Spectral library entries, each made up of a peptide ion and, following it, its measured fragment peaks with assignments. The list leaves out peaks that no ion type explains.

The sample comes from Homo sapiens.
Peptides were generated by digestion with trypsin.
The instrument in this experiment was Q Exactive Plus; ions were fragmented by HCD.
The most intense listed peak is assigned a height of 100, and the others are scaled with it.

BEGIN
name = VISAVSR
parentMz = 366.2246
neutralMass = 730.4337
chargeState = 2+
#m/z (Th)	Height	Annotation
143.1180	23	internal AV-CO
158.0923	7	y1-NH3
159.0770	5	internal SA
171.1130	7	internal AV
175.1194	26	y1
185.1648	64	a2
213.1594	8	b2
245.1241	10	y2-NH3
344.1924	5	y3-NH3
432.2569	6	y4
519.2885	100	y5
632.3685	12	y6
END
Assignment confidence: secure

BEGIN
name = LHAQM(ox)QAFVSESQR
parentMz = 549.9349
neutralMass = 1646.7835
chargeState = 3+
#m/z (Th)	Height	Annotation
101.0714	25	Q immonium
110.0715	68	H immonium
120.0808	100	F immonium
158.0924	12	y1-NH3
175.1187	54	y1
216.0981	18	internal SQ
217.0822	13	internal SE
251.1507	15	b2
299.1446	21	b5++
322.1887	10	b3
363.1734	20	b6++
390.2091	22	y3
450.2455	16	b4
519.2549	12	y4
597.2779	12	b5
606.2836	86	y5
687.3455	10	y6-H2O
705.3525	66	y6
725.3379	15	b6
796.3785	25	b7
852.4246	48	y7
END
Assignment confidence: secure

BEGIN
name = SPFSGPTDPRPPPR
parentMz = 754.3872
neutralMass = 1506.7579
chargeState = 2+
#m/z (Th)	Height	Annotation
120.0809	11	F immonium
157.0975	6	a2
175.1190	12	y1
185.0925	6	b2
254.1605	7	y2-H2O
272.1723	7	y2
314.1481	5	b3-H2O
332.1604	7	b3
371.1572	4	internal GPTD
401.1840	4	b4-H2O
419.1929	6	b4
466.2773	22	y4
476.2139	5	b5
486.2317	5	internal PFSGP
702.4075	14	y6-NH3
719.4313	100	y6
745.8802	4	precursor-NH3++
771.3304	9	b8-H2O
789.3415	41	b8
1042.4945	6	b10
END
Assignment confidence: secure

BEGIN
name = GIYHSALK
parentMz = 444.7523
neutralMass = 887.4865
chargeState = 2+
#m/z (Th)	Height	Annotation
110.0717	100	H immonium
129.1025	50	y1-H2O
130.0865	37	y1-NH3
136.0759	39	Y immonium
143.1181	55	a2
147.1130	43	y1
171.1128	6	b2
301.1297	12	internal YH
359.6979	8	y6++
409.2205	5	internal HSAL
418.2670	17	y4
459.1984	5	internal YHSA
555.3264	14	y5
629.3079	6	b6
718.3883	22	y6
END
Assignment confidence: secure